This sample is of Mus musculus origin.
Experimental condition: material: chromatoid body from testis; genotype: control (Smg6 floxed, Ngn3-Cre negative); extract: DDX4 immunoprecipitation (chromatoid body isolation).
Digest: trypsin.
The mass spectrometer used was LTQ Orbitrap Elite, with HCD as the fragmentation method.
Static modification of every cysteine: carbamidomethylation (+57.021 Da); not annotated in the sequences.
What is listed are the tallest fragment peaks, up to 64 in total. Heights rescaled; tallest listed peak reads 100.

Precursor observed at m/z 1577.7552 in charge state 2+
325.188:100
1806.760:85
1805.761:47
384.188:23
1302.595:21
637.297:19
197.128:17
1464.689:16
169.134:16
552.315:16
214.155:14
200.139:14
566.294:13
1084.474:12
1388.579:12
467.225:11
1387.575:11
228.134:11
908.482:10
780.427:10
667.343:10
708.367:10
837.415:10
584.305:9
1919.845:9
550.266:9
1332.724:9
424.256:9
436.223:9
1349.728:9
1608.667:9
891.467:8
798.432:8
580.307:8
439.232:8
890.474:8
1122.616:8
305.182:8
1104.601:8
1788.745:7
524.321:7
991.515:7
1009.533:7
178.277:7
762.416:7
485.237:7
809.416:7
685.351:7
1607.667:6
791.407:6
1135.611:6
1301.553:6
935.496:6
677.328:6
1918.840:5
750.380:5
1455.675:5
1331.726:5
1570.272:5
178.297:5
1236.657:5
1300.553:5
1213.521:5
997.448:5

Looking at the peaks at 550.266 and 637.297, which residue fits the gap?
Subtraction gives 87.031, which matches the residue mass of serine (S) (87.032).

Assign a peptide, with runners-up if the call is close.
1) NLPVQPSAQTVTLPTGYSSESCSLSNMASK | 99%

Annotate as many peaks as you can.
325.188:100 b3
1806.760:85 y17 iso1
1805.761:47 y17
384.188:23 internal QPSA
1302.595:21 unknown
637.297:19 y6
197.128:17 internal PV
1464.689:16 unknown
169.134:16 internal PV-CO
552.315:16 b5
214.155:14 unknown
200.139:14 a2
566.294:13 unknown
1084.474:12 y10
1388.579:12 y13 iso1
467.225:11 unknown
1387.575:11 y13
228.134:11 b2
908.482:10 unknown
780.427:10 unknown
667.343:10 unknown
708.367:10 unknown
837.415:10 y8
584.305:9 internal PSAQTV
1919.845:9 y18 iso1
550.266:9 y5
1332.724:9 b13-NH3
424.256:9 b4
436.223:9 y4
1349.728:9 unknown
1608.667:9 y15 iso1
891.467:8 unknown
798.432:8 unknown
580.307:8 internal PVQPSA
439.232:8 unknown
890.474:8 unknown
1122.616:8 unknown
305.182:8 y3
1104.601:8 unknown
1788.745:7 y17-NH3
524.321:7 a5
991.515:7 unknown
1009.533:7 unknown
178.277:7 unknown
762.416:7 unknown
485.237:7 internal PSAQT
809.416:7 unknown
685.351:7 unknown
1607.667:6 y15
791.407:6 unknown
1135.611:6 b11
1301.553:6 y12 iso1
935.496:6 b9
677.328:6 unknown
1918.840:5 y18
750.380:5 y7
1455.675:5 y28-NH3++
1331.726:5 b13-H2O
1570.272:5 unknown
178.297:5 unknown
1236.657:5 b12
1300.553:5 y12
1213.521:5 y11
997.448:5 y9

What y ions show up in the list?
y3, y4, y5, y6, y7, y8, y9, y10, y11, y12, y13, y15, y17 and y18.

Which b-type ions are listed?
b2, b3, b4, b5, b9, b11 and b12.

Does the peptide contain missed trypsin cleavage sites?
No site was missed.